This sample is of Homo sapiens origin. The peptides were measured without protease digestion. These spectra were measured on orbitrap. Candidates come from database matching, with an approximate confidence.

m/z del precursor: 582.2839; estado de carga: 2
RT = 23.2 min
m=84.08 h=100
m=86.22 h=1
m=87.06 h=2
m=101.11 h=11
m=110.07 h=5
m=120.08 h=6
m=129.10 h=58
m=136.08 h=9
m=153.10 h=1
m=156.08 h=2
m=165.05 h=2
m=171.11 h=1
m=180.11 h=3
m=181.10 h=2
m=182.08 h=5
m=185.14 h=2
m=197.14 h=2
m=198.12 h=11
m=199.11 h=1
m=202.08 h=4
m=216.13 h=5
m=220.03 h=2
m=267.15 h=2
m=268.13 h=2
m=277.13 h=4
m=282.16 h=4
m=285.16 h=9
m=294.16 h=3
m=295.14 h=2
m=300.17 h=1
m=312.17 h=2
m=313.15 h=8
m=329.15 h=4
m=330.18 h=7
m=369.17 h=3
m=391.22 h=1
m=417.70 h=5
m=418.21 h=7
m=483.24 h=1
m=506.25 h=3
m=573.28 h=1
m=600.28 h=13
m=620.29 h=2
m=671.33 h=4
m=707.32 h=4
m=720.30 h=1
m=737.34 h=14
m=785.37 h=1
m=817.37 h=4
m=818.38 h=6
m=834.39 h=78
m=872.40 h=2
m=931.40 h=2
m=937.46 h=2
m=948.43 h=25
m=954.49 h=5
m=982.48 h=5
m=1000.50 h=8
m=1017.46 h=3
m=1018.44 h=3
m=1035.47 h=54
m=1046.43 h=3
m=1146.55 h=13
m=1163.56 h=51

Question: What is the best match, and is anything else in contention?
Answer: KSNPHRDFY
Estimated confidence: almost certain, 99%

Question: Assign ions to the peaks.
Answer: [(182.08, "y1 +Y"), (329.15, "y2 +F"), (600.28, "y4 +RD"), (737.34, "y5 +H"), (369.17, "y5^2+"), (834.39, "y6 +P"), (417.70, "y6^2+"), (948.43, "y7 +N"), (1035.47, "y8 +S"), (216.13, "b2 +KS"), (330.18, "b3 +N"), (418.21, "b7^2+"), (982.48, "b8 +F"), (817.37, "y6-NH3"), (931.40, "y7-NH3"), (1017.46, "y8-H2O"), (1018.44, "y8-NH3"), (198.12, "b2-H2O"), (199.11, "b2-NH3"), (312.17, "b3-H2O"), (313.15, "b3-NH3"), (483.24, "b8-NH3^2+"), (101.11, "a1"), (954.49, "a8"), (573.28, "parent-H2O^2+"), (1163.56, "parent"), (202.08, "SN internal"), (391.22, "PHR internal"), (506.25, "PHRD internal"), (84.08, "K-NH3 immonium"), (87.06, "N immonium"), (110.07, "H immonium"), (120.08, "F immonium"), (136.08, "Y immonium")]

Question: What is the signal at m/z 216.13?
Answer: Identity of m/z 216.13: b2 - the first 2 residues (KS), charge 1+.

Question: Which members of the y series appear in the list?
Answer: y1, y2, y4, y5, y6, y7 and y8.